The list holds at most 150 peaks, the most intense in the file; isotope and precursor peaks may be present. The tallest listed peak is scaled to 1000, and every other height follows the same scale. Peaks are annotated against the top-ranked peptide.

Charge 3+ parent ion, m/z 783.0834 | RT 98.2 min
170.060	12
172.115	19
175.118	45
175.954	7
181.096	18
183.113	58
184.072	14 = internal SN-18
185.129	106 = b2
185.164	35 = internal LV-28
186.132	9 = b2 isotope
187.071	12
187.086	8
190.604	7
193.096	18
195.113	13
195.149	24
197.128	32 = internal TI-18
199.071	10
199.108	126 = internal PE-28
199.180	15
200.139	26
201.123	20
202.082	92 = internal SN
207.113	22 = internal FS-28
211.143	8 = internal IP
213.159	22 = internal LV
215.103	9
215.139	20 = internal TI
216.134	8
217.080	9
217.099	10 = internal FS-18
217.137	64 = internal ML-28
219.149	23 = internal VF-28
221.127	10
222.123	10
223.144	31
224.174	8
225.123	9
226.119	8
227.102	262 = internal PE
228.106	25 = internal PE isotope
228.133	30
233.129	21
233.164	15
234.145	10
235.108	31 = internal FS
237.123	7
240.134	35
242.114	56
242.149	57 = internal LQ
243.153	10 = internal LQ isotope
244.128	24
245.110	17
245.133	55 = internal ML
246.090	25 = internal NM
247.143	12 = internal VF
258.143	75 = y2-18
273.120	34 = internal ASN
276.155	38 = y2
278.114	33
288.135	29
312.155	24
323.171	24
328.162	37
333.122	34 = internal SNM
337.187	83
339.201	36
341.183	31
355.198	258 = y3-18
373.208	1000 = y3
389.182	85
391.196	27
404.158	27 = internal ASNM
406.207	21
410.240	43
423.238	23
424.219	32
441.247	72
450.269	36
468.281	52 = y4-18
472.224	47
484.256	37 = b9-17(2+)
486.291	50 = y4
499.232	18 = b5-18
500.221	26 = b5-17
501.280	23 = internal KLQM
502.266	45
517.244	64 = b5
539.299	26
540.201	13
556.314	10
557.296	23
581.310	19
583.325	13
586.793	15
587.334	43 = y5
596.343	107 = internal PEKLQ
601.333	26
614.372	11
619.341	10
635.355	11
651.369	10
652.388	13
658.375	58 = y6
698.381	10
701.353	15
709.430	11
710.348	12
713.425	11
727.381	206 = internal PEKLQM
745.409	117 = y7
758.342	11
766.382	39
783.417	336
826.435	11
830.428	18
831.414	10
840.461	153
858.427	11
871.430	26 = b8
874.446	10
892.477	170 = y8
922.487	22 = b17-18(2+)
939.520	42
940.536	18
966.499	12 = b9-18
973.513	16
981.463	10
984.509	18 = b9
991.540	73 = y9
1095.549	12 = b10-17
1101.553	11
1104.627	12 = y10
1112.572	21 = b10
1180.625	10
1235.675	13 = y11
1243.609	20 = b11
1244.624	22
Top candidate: LASNMPEKLQMLVFSATIPEK
Confidence: 99%
Runners-up: -
PTMs: none | Molecular formula: C105H175N25O31S2 | Calculated mass: 2346.2327 Da | Error: -1.9 ppm | Bonds covered: 14 of 20 | Protein's organism: Priestia megaterium

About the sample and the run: Origin (species): Priestia megaterium NBRC 15308 = ATCC 14581. Recorded for this sample: strain: NBRC 15308 (ATCC 14581). Protein cleavage by trypsin. Measured on Q Exactive.